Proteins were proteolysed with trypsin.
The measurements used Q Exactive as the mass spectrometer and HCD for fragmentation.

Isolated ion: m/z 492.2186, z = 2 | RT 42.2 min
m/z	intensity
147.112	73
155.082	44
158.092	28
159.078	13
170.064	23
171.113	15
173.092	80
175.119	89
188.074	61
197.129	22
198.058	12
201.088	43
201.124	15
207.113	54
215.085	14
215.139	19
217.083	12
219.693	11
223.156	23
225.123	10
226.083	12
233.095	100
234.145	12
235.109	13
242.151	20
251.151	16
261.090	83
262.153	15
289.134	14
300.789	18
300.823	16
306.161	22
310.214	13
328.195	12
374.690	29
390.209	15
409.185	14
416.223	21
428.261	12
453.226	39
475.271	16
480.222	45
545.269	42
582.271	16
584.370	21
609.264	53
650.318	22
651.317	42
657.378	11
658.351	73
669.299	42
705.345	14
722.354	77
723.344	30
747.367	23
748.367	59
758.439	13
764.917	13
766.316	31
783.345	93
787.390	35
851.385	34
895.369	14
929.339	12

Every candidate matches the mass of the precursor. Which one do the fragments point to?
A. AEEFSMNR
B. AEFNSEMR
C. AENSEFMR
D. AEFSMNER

The peptide is AENSEFMR (C). Matched b and y ions: 3 for A, 4 for B, 7 for C and 3 for D.

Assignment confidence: 0.99
Ion assignments:
mz,ion
158.092,y1-NH3+
173.092,a2+
175.119,y1+
201.088,b2+
289.134,y2-NH3+
306.161,y2+
453.226,y3+
582.271,y4+
669.299,y5+
766.316,y6-NH3+
783.345,y6+
895.369,y7-NH3+